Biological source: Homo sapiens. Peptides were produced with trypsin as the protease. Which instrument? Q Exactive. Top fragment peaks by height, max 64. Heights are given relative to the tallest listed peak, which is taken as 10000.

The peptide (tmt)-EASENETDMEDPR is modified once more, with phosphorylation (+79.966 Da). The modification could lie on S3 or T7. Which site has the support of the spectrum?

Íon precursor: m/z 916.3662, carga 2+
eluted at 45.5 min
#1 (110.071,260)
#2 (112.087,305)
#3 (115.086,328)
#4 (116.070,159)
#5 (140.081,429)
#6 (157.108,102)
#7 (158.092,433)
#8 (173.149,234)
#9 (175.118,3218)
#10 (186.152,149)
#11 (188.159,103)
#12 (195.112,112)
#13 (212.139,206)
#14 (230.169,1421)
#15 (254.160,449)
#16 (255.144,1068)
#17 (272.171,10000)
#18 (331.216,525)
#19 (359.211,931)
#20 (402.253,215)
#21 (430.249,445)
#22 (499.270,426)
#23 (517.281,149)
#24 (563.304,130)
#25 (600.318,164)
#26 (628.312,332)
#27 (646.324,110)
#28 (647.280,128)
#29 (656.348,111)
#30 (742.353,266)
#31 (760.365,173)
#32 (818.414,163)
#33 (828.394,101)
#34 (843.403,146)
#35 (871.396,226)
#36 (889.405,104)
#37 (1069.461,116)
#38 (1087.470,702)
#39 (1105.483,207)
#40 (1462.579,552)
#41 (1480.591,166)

Position of the modification: T7. Written out: (tmt)-EASENET(ph)DMEDPR. ion(s): b3 at 517.281, b4 at 646.324 and b5 at 760.365 | fits: T7 | does not fit: S3.

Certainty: almost certain
Annotated peaks:
y1	175.118
y2	272.171
y5	647.280
b1	359.211
b2	430.249
b3	517.281
b4	646.324
b5	760.365
b6	889.405
y1-H2O	157.108
y1-NH3	158.092
y2-H2O	254.160
y2-NH3	255.144
b3-H2O	499.270
b4-H2O	628.312
b5-H2O	742.353
b6-H2O	871.396
b8-H3PO4	1087.470
b11-H3PO4	1462.579
a1	331.216
a2	402.253
imm(R-NH3)	112.087
tag ion	230.169